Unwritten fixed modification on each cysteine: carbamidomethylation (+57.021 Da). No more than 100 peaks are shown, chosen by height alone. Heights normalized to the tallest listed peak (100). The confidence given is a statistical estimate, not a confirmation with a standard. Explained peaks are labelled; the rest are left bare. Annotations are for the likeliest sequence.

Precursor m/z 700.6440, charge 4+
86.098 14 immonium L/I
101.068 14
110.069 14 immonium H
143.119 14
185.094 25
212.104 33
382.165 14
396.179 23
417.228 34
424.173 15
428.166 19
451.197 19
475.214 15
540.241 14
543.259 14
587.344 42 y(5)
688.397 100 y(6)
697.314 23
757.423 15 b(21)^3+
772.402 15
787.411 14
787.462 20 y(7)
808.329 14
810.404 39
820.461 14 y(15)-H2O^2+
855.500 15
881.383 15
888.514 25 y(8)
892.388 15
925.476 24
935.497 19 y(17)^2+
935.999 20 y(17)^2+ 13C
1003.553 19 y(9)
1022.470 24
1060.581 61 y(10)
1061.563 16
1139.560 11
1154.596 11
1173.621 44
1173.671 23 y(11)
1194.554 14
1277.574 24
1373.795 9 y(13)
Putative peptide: KFLALKQTPDFHTVIGDTVTGLLER
Reliability: strong
Also possible: none close
PTMs: none
Formula: C128H207N33O37
Error: +4.9 ppm
Intensity explained: 41%
Bonds covered: 10 of 24
Organism: Homo sapiens

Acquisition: The material is from Homo sapiens. The sample: strain: induced pluripotent stem cell line 606A1, passage 46; material: cell lysate. Proteins were digested with trypsin. The instrument used was TripleTOF 5600.